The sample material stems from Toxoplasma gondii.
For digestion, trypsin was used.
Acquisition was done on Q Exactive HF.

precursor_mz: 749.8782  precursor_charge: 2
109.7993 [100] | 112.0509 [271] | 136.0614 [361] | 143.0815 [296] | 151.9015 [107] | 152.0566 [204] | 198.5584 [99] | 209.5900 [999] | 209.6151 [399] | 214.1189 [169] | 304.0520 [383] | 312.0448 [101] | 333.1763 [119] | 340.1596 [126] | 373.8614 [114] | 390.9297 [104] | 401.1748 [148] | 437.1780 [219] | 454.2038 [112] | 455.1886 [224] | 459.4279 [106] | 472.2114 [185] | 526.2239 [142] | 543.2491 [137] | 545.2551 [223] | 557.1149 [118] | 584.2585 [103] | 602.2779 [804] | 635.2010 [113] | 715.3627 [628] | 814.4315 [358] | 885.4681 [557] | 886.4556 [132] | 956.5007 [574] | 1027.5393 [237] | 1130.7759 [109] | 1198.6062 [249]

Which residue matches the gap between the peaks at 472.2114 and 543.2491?
The gap equals 71.0377 and corresponds to alanine (A), which has a residue mass of 71.0371.

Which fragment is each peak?
602.28 → y6
715.36 → y7
956.50 → y10
885.47 → y9
814.43 → y8
143.08 → b2
1198.61 → y13
1027.54 → y11
455.19 → b6-17
545.26 → y5
472.21 → b6
214.12 → b3
526.22 → b7-17
543.25 → b7
340.16 → b5-18
333.18 → y3
454.20 → b6-18

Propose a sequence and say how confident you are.
AAASGNAAAVIGPDGEK
Posterior probability: 99%

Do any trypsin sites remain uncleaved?
Zero.

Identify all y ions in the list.
y3, y5, y6, y7, y8, y9, y10, y11 and y13.

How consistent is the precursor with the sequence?
By calculation the m/z is 749.8784, which means an error of -0.3 ppm.

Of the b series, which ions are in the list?
b2, b3, b6 and b7.